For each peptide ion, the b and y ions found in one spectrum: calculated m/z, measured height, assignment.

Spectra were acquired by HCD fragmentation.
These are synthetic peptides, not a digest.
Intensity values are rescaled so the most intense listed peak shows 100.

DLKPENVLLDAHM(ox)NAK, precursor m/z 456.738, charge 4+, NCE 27
147.113 : 8.0% y1
218.150 : 2.0% y2
229.118 : 15.0% b2
308.647 : 5.0% y5++
332.193 : 3.0% y3
343.511 : 3.0% y9+++
344.166 : 24.0% y6++
349.179 : 6.0% b6++
357.213 : 2.0% b3
376.534 : 1.0% y10+++
398.714 : 1.0% b7++
401.679 : 29.0% y7++
458.221 : 100.0% y8++
479.228 : 9.0% y4
489.914 : 6.0% y13+++
514.763 : 90.0% y9++
532.612 : 33.0% y14+++
564.298 : 11.0% y10++
569.311 : 2.0% b10++
570.307 : 1.0% y15+++
583.309 : 11.0% b5
616.287 : 11.0% y5
621.319 : 4.0% y11++
685.840 : 1.0% y12++
687.324 : 9.0% y6
697.352 : 46.0% b6
734.367 : 8.0% y13++
796.420 : 15.0% b7
798.414 : 2.0% y14++
802.351 : 22.0% y7
909.504 : 3.0% b8
915.435 : 7.0% y8
1028.519 : 2.0% y9

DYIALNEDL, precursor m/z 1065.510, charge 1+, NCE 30
132.102 : 3.0% y1
279.098 : 56.0% b2
392.182 : 100.0% b3
463.219 : 66.0% b4
490.214 : 4.0% y4
576.303 : 5.0% b5
603.298 : 4.0% y5
819.388 : 5.0% b7

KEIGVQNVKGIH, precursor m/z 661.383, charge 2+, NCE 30
156.077 : 100.0% y1
258.145 : 9.0% b2
269.161 : 6.0% y2
326.182 : 21.0% y3
371.229 : 17.0% b3
398.227 : 2.0% y7++
428.250 : 3.0% b4
447.761 : 2.0% y8++
454.277 : 16.0% y4
476.272 : 5.0% y9++
527.319 : 15.0% b5
532.814 : 24.0% y10++
553.346 : 5.0% y5
583.848 : 5.0% b11++
597.336 : 10.0% y11++
655.377 : 6.0% b6
667.389 : 10.0% y6
769.420 : 3.0% b7
795.447 : 12.0% y7
868.489 : 9.0% b8
894.516 : 5.0% y8
951.537 : 22.0% y9
996.584 : 7.0% b9
1053.605 : 5.0% b10
1064.621 : 17.0% y10
1166.689 : 27.0% b11
1193.664 : 6.0% y11

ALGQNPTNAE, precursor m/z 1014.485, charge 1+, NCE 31
185.128 : 5.0% b2
219.098 : 2.0% y2
242.150 : 1.0% b3
333.140 : 10.0% y3
370.208 : 6.0% b4
434.188 : 5.0% y4
484.251 : 19.0% b5
531.241 : 100.0% y5
581.304 : 3.0% b6
645.284 : 13.0% y6
682.352 : 5.0% b7
796.395 : 5.0% b8
830.364 : 2.0% y8
867.432 : 8.0% b9

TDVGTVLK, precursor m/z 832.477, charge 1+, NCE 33
147.113 : 40.7% y1
217.082 : 33.3% b2
316.150 : 100.0% b3
373.172 : 13.0% b4
474.219 : 9.3% b5
517.334 : 94.4% y5
616.403 : 16.7% y6
686.372 : 3.7% b7

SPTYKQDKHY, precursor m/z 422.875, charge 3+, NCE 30
182.081 : 24.0% y1
185.092 : 28.2% b2
286.140 : 2.8% b3
319.140 : 40.9% y2
353.182 : 2.8% b6++
409.711 : 28.2% y6++
447.235 : 15.5% y3
491.243 : 49.3% y7++
541.767 : 100.0% y8++
543.272 : 4.2% b9++
562.262 : 11.3% y4
590.293 : 31.0% y9++
690.321 : 15.5% y5
818.416 : 22.5% y6
981.479 : 5.6% y7

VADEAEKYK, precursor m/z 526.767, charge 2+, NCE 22
147.113 : 15.0% y1
171.113 : 59.0% b2
286.140 : 23.0% b3
310.176 : 12.0% y2
384.200 : 2.0% y6++
415.182 : 13.0% b4
438.271 : 20.0% y3
441.714 : 72.0% y7++
477.232 : 90.0% y8++
486.219 : 7.0% b5
567.314 : 13.0% y4
615.262 : 15.0% b6
638.351 : 26.0% y5
743.357 : 7.0% b7
767.393 : 21.0% y6
882.420 : 100.0% y7
906.420 : 16.0% b8
953.457 : 25.0% y8

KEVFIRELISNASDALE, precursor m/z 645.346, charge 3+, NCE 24
148.060 : 33.0% y1
261.145 : 15.0% y2
564.842 : 4.0% b9++
608.358 : 1.0% b10++
665.380 : 4.0% b11++
700.898 : 8.0% b12++
744.414 : 4.0% b13++
801.928 : 36.0% b14++
837.446 : 100.0% b15++
893.989 : 43.0% b16++
1128.678 : 1.0% b9

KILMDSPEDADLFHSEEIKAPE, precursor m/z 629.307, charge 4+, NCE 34
148.060 : 5.0% y1
242.186 : 5.0% b2
245.113 : 100.0% y2
316.150 : 18.0% y3
344.689 : 1.0% b6++
355.270 : 8.0% b3
444.245 : 6.0% y4
486.311 : 5.0% b4
520.256 : 5.0% y9++
593.791 : 3.0% y10++
601.338 : 10.0% b5
609.620 : 11.0% y16+++
610.286 : 5.0% b16+++
650.333 : 2.0% y11++
688.370 : 19.0% b6
707.846 : 4.0% y12++
743.365 : 5.0% y13++
800.878 : 4.0% y14++
865.399 : 2.0% y15++
902.447 : 1.0% y8
914.465 : 2.0% b8
1029.492 : 1.0% b9
1039.505 : 1.0% y9

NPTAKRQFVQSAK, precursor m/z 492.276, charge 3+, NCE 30
147.113 : 22.4% y1
212.103 : 16.3% b2
218.150 : 6.1% y2
305.182 : 6.1% y3
433.241 : 10.2% y4
482.272 : 18.4% y8++
532.309 : 8.2% y5
546.320 : 20.4% y9++
581.838 : 69.4% y10++
632.362 : 100.0% y11++
679.377 : 18.4% y6
680.888 : 89.8% y12++